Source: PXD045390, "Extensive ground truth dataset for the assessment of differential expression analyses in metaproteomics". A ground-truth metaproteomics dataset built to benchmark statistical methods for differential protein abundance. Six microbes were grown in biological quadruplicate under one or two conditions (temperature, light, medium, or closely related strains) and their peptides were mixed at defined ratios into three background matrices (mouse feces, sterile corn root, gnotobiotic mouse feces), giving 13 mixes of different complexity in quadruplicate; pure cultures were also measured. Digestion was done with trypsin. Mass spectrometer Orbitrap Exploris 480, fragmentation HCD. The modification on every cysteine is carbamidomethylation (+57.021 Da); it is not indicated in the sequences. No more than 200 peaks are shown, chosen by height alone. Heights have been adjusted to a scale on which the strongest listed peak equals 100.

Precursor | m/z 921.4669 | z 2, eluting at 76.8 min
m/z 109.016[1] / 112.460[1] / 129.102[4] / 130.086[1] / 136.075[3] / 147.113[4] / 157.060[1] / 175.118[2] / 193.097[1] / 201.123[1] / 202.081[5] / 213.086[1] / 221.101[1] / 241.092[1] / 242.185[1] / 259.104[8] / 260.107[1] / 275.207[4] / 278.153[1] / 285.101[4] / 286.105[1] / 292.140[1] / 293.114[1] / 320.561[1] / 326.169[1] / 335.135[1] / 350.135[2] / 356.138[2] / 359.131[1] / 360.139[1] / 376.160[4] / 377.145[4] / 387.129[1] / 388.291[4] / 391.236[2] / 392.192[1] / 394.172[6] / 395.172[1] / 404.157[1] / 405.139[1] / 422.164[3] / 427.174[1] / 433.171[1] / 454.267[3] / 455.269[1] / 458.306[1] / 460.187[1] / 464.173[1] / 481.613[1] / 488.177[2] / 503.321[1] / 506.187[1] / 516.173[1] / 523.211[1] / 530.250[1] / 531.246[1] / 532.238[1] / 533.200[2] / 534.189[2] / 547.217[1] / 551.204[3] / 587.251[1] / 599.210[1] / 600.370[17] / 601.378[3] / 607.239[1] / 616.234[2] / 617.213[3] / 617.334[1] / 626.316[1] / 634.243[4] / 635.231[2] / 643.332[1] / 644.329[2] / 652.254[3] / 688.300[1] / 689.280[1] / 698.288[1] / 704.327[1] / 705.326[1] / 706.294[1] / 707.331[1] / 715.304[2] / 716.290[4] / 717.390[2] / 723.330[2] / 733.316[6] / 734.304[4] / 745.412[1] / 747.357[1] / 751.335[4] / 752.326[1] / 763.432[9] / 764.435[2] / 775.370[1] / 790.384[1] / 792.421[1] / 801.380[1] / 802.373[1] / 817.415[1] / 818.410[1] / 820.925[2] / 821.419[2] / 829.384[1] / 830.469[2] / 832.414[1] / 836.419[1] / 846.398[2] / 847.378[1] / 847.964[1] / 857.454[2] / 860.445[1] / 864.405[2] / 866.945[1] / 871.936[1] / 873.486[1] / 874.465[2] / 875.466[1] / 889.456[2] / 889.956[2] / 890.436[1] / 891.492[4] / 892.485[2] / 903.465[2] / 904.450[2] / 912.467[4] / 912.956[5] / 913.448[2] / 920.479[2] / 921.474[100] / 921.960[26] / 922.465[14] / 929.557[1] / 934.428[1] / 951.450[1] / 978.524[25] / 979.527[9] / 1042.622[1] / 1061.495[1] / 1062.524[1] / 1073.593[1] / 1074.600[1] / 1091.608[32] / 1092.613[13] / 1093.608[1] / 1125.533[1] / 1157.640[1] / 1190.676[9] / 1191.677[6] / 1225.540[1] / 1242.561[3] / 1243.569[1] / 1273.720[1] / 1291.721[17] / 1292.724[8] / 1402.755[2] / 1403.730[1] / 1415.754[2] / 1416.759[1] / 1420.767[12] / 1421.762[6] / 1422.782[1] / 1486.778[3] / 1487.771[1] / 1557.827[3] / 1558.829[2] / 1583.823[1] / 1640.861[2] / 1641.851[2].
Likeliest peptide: SNGYETVLSQYPDLKK (firm)
PTMs: none; Chemical formula: C82H128N20O28; Theoretical neutral mass: 1840.9207 Da; Bond coverage: 14 of 15; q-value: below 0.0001; Measured neutral mass: 1840.919 Da; Stretches of unproven order: S1-N2
Peak identities: 129.102 is y1-H2O | 130.086 is y1-NH3 | 136.075 is imm(Y) | 147.113 is y1 | 201.123 is internal-TV | 202.081 is b2 | 213.086 is internal-PD | 241.092 is b3-H2O | 242.185 is internal-LK | 259.104 is b3 | 260.107 is b3 iso1 | 275.207 is y2 | 293.114 is internal-YE | 326.169 is internal-PDL | 335.135 is internal-NGY | 350.135 is internal-GYE | 388.291 is y3 | 394.172 is a4 | 395.172 is a4 iso1 | 404.157 is b4-H2O | 405.139 is b4-NH3 | 422.164 is b4 | 454.267 is internal-PDLK | 455.269 is internal-PDLK iso1 | 464.173 is internal-NGYE | 503.321 is y4 | 523.211 is a5 | 533.200 is b5-H2O | 534.189 is b5-NH3 | 551.204 is b5 | 600.370 is y5 | 601.378 is y5 iso1 | 634.243 is b6-H2O | 635.231 is b6-NH3 | 652.254 is b6 | 733.316 is b7-H2O | 734.304 is b7-NH3 | 763.432 is y6 | 764.435 is y6 iso1 | 792.421 is y13^2+ | 820.925 is y14^2+ | 836.419 is a8 | 846.398 is b8-H2O | 847.378 is b8-NH3 | 864.405 is b8 | 873.486 is y7-H2O | 874.465 is y7-NH3 | 875.466 is y7-NH3 iso1 | 891.492 is y7 | 912.467 is p-H2O^2+ | 912.956 is p-NH3^2+ | 951.450 is b9 | 978.524 is y8 | 979.527 is y8 iso1 | 1061.495 is b10-H2O | 1073.593 is y9-H2O | 1074.600 is y9-H2O iso1 | 1091.608 is y9 | 1092.613 is y9 iso1 | 1093.608 is y9 iso2 | 1190.676 is y10 | 1191.677 is y10 iso1 | 1225.540 is b11-NH3 | 1242.561 is b11 | 1243.569 is b11 iso1 | 1273.720 is y11-H2O | 1291.721 is y11 | 1292.724 is y11 iso1 | 1402.755 is y12-H2O | 1403.730 is y12-NH3 | 1420.767 is y12 | 1421.762 is y12 iso1 | 1583.823 is y13 | 1640.861 is y14 | 1641.851 is y14 iso1